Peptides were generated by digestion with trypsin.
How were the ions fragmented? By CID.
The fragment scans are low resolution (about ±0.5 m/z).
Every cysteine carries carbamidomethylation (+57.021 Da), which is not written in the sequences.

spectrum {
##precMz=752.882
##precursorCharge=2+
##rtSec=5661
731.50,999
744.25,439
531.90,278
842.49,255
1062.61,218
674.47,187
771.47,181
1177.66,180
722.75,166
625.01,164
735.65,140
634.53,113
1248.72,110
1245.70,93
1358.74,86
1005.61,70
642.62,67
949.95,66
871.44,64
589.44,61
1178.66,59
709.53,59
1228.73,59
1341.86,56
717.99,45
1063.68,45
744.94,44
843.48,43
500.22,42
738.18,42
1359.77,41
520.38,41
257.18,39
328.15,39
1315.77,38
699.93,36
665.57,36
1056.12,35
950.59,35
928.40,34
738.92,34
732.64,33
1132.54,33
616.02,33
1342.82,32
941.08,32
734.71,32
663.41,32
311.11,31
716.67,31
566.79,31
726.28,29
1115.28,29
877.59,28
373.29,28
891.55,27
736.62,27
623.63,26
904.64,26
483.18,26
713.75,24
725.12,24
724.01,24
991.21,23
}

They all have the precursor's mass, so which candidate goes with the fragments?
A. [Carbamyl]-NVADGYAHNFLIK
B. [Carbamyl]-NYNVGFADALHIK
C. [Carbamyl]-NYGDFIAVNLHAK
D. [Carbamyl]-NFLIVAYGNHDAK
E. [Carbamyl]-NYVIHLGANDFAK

A = [Carbamyl]-NVADGYAHNFLIK. Matched b and y ions per candidate: 24 for A, 5 for B, 2 for C, 2 for D and 4 for E.

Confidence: 0.85
Identified fragments: 257.18 [b2], 311.11 [b3-NH3], 328.15 [b3], 373.29 [y3], 483.18 [b5-NH3], 500.22 [b5], 520.38 [y4], 531.90 [y9^2+], 589.44 [y10^2+], 625.01 [y11^2+], 634.53 [y5], 663.41 [b6], 674.47 [y12^2+], 744.25 [parent-H2O^2+], 771.47 [y6], 842.49 [y7], 871.44 [b8], 1005.61 [y8], 1062.61 [y9], 1063.68 [y9 isotope], 1132.54 [b10], 1177.66 [y10], 1178.66 [y10 isotope], 1245.70 [b11], 1248.72 [y11], 1358.74 [b12], 1359.77 [b12 isotope]